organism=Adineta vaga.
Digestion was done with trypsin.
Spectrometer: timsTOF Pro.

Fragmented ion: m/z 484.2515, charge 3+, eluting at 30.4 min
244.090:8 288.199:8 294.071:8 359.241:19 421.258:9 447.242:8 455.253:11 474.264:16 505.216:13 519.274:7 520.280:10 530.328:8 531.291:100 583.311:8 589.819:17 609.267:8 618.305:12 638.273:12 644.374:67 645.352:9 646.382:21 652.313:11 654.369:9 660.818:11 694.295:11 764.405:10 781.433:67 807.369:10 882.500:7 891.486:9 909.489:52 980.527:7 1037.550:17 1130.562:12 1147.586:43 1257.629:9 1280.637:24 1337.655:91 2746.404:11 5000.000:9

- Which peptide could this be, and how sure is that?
  IGNEGAQHLGDALR
Conf.: 0.99

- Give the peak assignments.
  y2 (288.199); y3 (359.241); y8++ (455.253); y4 (474.264); y10++ (519.274); y5 (531.291); y6 (644.374); b7-H2O (652.313); y13-NH3++ (660.818); y7-NH3 (764.405); y7 (781.433); b8 (807.369); y8-H2O (891.486); y8 (909.489); y9 (980.527); y10 (1037.550); y12 (1280.637); y13 (1337.655)

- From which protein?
  ADP ribosyltransferase domain-containing protein (BJG266_LOCUS39651, A0A815NHK5, Adineta steineri), residues 948 to 961; number of other genes with the same peptide: 2.

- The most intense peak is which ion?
  The identity of the m/z 531.291 peak is y5: the last 5 residues (GDALR), charge 1+.

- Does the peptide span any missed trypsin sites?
  No missed cleavages.